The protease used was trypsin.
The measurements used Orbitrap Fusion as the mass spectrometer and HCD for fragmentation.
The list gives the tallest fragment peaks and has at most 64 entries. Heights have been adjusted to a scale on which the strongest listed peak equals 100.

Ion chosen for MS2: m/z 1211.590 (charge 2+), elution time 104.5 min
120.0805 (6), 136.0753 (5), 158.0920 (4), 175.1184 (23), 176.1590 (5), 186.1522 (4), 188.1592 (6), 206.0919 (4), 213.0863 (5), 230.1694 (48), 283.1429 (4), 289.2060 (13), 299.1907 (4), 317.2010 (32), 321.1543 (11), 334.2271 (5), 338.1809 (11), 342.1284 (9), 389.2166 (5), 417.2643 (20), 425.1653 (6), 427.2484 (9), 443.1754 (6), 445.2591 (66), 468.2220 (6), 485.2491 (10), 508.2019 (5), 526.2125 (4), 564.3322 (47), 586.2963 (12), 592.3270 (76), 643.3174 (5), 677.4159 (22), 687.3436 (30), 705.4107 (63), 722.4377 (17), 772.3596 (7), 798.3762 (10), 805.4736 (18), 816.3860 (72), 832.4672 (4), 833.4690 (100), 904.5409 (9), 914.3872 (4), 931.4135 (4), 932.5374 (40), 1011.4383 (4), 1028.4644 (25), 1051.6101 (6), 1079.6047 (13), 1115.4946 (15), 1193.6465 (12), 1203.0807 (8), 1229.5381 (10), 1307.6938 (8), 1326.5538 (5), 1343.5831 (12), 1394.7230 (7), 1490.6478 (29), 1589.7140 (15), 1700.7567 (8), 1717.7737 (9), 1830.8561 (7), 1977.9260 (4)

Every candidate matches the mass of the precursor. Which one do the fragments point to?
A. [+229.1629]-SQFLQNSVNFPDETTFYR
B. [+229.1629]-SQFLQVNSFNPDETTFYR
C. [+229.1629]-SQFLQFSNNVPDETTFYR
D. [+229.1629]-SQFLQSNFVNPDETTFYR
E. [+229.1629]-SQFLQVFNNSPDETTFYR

[+229.1629]-SQFLQVFNNSPDETTFYR, listed as E. Matches (b and y ions) = 18 for A, 20 for B, 18 for C, 18 for D and 26 for E.

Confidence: 99%
What each peak is:
y(1)	175.12
y(2)	338.18
y(3)	485.25
y(4)	586.30
y(5)	687.34
y(6)	816.39
y(7)	931.41
y(8)	1028.46
y(9)	1115.49
y(10)	1229.54
y(11)	1343.58
y(12)	1490.65
y(13)	1589.71
y(14)	1717.77
y(15)	1830.86
y(16)	1977.93
b(1)	317.20
b(2)	445.26
b(3)	592.33
b(4)	705.41
b(5)	833.47
b(6)	932.54
b(7)	1079.60
b(8)	1193.65
b(9)	1307.69
b(10)	1394.72
y(1)-NH3	158.09
y(2)-NH3	321.15
y(3)-NH3	468.22
y(6)-H2O	798.38
y(7)-NH3	914.39
y(8)-NH3	1011.44
y(11)-NH3	1326.55
y(14)-NH3	1700.76
b(2)-H2O	427.25
a(1)	289.21
a(2)	417.26
a(3)	564.33
a(4)	677.42
a(5)	805.47
a(6)	904.54
a(7)	1051.61
precursor-NH3 2+	1203.08
int(PD)	213.09
int(PDE)	342.13
int(QFL)	389.22
int(PDET)	443.18
immonium F	120.08
immonium Y	136.08
intact tag	230.17